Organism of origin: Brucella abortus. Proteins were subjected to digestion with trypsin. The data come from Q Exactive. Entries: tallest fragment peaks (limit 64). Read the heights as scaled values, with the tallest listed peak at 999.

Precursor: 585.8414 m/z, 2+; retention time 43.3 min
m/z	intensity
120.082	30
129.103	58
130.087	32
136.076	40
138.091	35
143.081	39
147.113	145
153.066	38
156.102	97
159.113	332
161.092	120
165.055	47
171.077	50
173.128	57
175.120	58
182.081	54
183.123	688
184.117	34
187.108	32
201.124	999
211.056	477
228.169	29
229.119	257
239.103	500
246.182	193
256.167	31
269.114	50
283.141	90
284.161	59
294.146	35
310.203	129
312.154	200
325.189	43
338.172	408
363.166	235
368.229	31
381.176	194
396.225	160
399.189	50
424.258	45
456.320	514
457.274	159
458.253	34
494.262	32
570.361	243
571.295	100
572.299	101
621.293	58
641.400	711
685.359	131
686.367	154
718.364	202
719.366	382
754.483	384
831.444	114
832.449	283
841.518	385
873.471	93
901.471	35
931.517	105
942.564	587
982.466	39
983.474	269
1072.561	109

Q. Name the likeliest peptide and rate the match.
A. EVTSLANPIVK [0.99]

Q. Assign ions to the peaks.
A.
129.103 → y1-H2O
130.087 → y1-NH3
147.113 → y1
201.124 → a2
228.169 → y2-H2O
229.119 → b2
246.182 → y2
283.141 → internal ANP
312.154 → b3-H2O
325.189 → internal NPI
396.225 → internal LANP
399.189 → b4-H2O
424.258 → internal NPIV
456.320 → y4
570.361 → y5
641.400 → y6
754.483 → y7
841.518 → y8
942.564 → y9

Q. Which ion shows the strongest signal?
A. It is a2 at m/z 201.124: the first 2 residues (EV), charge 1+, minus CO.

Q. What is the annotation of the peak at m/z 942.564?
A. That peak, m/z 942.564, is y9: the last 9 residues (TSLANPIVK), charge 1+.